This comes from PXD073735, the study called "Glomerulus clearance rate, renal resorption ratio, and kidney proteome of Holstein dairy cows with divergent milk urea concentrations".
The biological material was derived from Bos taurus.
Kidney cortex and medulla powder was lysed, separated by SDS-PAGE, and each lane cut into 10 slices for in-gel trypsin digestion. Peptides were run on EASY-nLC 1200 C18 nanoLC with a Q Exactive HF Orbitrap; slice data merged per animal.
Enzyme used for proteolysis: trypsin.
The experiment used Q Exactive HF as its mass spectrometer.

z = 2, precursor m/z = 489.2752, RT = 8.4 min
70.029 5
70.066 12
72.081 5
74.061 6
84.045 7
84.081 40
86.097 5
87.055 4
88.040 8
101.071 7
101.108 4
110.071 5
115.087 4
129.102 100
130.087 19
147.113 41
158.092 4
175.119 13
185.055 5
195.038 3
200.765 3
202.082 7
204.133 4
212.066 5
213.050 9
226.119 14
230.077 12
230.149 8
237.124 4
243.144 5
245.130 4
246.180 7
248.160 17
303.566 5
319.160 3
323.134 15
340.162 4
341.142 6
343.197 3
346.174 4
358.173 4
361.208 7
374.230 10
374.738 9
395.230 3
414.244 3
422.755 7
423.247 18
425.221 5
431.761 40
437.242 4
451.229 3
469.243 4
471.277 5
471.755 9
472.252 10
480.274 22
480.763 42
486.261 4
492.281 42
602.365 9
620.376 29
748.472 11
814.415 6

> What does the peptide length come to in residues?
8 amino acid residues.

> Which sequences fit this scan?
DNKKPFTK - 0.99

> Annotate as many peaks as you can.
70.066 [imm(P)]; 74.061 [imm(T)]; 84.081 [imm(K-NH3)]; 87.055 [imm(N)]; 88.040 [a1+]; 101.108 [imm(K)]; 129.102 [y1-H2O+]; 130.087 [y1-NH3+]; 147.113 [y1+]; 202.082 [a2+]; 212.066 [b2-H2O+]; 213.050 [b2-NH3+]; 230.077 [b2+]; 230.149 [y2-H2O+]; 243.144 [NK internal]; 245.130 [PF internal]; 248.160 [y2+]; 340.162 [b3-H2O+]; 341.142 [b3-NH3+]; 346.174 [PFT internal]; 358.173 [b3+]; 374.738 [y6++]; 395.230 [y3+]; 422.755 [y7-H2O++]; 423.247 [y7-NH3++]; 431.761 [y7++]; 469.243 [b4-NH3+]; 480.274 [prec-H2O++]; 480.763 [prec-NH3++]; 492.281 [y4+]; 602.365 [y5-H2O+]; 620.376 [y5+]; 748.472 [y6+]; 814.415 [b7-NH3+]

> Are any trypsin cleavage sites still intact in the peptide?
1, after K3.

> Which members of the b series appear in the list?
b2 and b3.